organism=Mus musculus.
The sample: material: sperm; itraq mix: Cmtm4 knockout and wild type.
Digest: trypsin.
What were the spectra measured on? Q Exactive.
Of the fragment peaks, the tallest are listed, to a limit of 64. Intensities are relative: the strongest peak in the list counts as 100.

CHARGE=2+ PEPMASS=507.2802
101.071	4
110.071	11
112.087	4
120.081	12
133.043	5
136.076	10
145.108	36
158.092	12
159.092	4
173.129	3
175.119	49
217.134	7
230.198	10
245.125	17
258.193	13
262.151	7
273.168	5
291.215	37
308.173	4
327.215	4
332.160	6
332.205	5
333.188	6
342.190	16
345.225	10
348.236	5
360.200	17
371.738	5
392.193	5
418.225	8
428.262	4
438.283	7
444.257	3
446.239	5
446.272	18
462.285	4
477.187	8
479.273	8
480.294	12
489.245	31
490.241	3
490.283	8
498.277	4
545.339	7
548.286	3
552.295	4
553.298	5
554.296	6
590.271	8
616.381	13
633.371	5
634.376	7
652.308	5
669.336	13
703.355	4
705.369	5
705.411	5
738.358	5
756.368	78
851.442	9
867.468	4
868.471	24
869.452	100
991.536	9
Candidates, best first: {"[iTRAQ4plex]-LSYPFSR": 0.85, "other": 0.15}
Mods: an iTRAQ 4-plex tag on the N-terminus; Molecular formula: C45[13C]3H72N11[15N]O12; Calculated monoisotopic mass: 1012.5464 Da; Error: -0.5 ppm; Cleavages seen: 4 of 6; Precursor neutral mass: 1012.546 Da
Interpreted peaks: 756.368 (y6), 175.119 (y1), 145.108 (tag ion), 489.245 (y4-NH3), 245.125 (y2-NH3), 669.336 (y5), 258.193 (b1), 158.092 (y1-NH3), 120.081 (imm. F), 480.294 (a3), 136.076 (imm. Y), 345.225 (b2), 230.198 (a1), 490.283 (b3-H2O), 262.151 (y2), 332.160 (PFS internal), 652.308 (y5-NH3), 738.358 (y6-H2O), 392.193 (y3-NH3), 112.087 (imm. R-NH3), 498.277 (prec-H2O²⁺), 327.215 (b2-H2O)